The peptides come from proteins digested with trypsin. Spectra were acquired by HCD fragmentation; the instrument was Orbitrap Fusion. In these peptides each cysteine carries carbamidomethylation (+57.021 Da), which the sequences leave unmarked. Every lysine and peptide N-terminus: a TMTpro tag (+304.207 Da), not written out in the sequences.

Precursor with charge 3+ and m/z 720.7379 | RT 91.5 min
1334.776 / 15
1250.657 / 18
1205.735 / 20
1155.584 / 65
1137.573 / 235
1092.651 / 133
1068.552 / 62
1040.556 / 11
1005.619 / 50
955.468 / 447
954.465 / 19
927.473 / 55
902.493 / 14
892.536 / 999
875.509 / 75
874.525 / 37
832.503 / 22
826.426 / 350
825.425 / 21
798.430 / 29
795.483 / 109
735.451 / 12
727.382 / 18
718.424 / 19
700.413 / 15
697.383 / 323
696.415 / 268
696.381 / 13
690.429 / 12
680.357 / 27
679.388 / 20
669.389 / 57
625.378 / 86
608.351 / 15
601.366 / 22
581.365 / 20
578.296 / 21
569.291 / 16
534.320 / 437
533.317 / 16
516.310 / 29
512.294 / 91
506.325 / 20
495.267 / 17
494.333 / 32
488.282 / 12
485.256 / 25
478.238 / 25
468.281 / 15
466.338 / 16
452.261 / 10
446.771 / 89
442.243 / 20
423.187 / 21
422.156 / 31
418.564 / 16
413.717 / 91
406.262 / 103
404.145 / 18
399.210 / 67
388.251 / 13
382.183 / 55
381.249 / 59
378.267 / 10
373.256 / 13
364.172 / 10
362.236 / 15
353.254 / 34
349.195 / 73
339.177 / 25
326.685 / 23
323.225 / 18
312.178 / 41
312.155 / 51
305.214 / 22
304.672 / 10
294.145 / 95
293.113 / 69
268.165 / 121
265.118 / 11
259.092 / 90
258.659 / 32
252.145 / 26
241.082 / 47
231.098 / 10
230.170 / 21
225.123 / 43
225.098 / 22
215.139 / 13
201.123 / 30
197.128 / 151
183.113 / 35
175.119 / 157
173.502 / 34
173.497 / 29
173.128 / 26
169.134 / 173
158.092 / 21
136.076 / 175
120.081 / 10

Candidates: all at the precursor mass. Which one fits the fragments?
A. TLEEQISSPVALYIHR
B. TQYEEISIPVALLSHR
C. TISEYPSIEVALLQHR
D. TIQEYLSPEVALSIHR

The answer is TQYEEISIPVALLSHR, option B. Matched b and y fragment ions: 3 for A, 20 for B, 3 for C and 7 for D.

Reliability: confident, 99%
What each peak is: y1 175.119, y2 312.178, y3 399.210, y4 512.294, y5 625.378, y6 696.415, y7 795.483, y8 892.536, y8++ 446.771, y9 1005.619, y10 1092.651, y11 1205.735, y12 1334.776, b1 406.262, b2 534.320, b3 697.383, b4 826.426, b5 955.468, b6 1068.552, b7 1155.584, y1-NH3 158.092, y3-NH3 382.183, y4-NH3 495.267, y5-NH3 608.351, y6-NH3 679.388, y8-H2O 874.525, y8-NH3 875.509, b2-H2O 516.310, b3-NH3 680.357, b7-H2O 1137.573, b8-H2O 1250.657, a1 378.267, a2 506.325, a3 669.389, a4 798.430, a5 927.473, a6 1040.556, internal-PV-CO 169.134, internal-IS-CO 173.128, internal-IS-H2O 183.113, internal-PV 197.128, internal-IS 201.123, internal-SH 225.098, internal-EE-CO 231.098, internal-EE-H2O 241.082, internal-EE 259.092, internal-YE-CO 265.118, internal-PVA 268.165, internal-YE 293.113, internal-IPVA 381.249, internal-YEE-H2O 404.145, internal-YEE 422.156, internal-PVALL 494.333, internal-PVALLS 581.365, immonium Y 136.076, whole tag 305.214